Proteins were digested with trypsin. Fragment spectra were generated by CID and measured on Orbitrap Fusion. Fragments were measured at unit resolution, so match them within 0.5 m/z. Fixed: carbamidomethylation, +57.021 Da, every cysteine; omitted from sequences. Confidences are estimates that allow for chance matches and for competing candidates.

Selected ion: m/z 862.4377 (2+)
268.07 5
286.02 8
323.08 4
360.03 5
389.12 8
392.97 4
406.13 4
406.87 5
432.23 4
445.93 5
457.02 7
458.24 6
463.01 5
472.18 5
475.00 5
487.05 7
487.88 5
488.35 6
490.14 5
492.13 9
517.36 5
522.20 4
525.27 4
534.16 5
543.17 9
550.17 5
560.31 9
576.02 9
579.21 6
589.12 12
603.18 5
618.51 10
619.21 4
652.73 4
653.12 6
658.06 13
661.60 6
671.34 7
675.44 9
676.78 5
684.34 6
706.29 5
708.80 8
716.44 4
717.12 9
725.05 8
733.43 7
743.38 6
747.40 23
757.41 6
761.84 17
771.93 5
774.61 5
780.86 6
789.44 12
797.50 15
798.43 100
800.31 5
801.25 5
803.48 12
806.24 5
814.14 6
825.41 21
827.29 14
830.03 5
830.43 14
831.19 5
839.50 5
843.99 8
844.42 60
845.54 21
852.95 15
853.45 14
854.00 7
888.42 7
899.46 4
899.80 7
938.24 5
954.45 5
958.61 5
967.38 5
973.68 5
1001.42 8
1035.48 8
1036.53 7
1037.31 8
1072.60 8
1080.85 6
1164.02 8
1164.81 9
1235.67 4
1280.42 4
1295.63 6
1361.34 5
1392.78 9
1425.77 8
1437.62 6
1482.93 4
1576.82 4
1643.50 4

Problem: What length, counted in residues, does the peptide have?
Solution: Its length is 16 residues.

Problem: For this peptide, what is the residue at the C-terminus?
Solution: That is lysine (K).

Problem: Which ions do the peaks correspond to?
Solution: 543.17 b6-H2O; 560.31 y5; 725.05 b14++; 761.84 y13++; 789.44 b15++; 825.41 y7; 853.45 prec-H2O++; 899.46 b9; 1035.48 y9; 1164.81 b11; 1425.77 y12

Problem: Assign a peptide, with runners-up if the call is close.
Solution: GGSPFDKPIHQGVQEK
How sure: 99%
Close rivals: none found

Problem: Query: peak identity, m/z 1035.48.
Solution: m/z 1035.48 is identified as y9, representing the last 9 residues (PIHQGVQEK), charge 1+.

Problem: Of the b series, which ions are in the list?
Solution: b9, b11, b14 and b15.